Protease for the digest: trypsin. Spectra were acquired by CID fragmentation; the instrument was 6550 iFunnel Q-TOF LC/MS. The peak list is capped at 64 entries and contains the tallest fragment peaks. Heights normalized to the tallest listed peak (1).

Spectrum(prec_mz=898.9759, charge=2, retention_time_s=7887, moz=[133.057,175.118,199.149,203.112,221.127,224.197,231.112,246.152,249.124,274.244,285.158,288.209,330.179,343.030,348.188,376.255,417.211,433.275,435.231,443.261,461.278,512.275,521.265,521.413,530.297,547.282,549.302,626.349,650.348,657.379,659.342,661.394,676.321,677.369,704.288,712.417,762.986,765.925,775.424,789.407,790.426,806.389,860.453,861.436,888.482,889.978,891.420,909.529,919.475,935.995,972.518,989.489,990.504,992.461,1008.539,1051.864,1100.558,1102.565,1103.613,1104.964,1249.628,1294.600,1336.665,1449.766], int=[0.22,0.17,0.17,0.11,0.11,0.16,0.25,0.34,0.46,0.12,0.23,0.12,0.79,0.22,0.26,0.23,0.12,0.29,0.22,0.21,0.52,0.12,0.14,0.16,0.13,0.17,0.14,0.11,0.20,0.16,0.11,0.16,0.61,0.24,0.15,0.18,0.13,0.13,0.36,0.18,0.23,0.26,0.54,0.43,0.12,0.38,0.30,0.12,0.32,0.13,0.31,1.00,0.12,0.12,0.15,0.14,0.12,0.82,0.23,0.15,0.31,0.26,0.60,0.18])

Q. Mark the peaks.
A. 175.12 (y1 +R); 246.15 (y2 +A); 547.28 (y5 +DSV); 676.32 (y6 +E); 789.41 (y7 +L); 860.45 (y8 +A); 989.49 (y9 +E); 1102.57 (y10 +L); 1249.63 (y11 +F); 1336.67 (y12 +S); 1449.77 (y13 +L); 249.12 (b2 +FT); 348.19 (b3 +V); 461.28 (b4 +L); 1008.54 (b9); 765.93 (y14-H2O++); 231.11 (b2-H2O); 330.18 (b3-H2O); 443.26 (b4-H2O); 530.30 (b5-H2O); 677.37 (b6-H2O); 919.48 (b8-H2O); 1103.61 (b10-H2O); 221.13 (a2); 889.98 (p-H2O++)

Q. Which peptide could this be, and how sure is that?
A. FTVLSFLEALEDSVAR
Posterior probability: 99%
Alternatives: none

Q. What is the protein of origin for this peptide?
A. Proteasomal ubiquitin receptor ADRM1 (L484_008205, W9RVF6, Morus notabilis), residues 219 to 234.

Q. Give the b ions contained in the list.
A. b2, b3, b4 and b9.

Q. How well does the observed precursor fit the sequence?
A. m/z (calc) = 898.9751; error = +0.9 ppm.

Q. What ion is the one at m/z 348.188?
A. m/z 348.188 is labelled b3, which refers to the first 3 residues (FTV), charge 1+.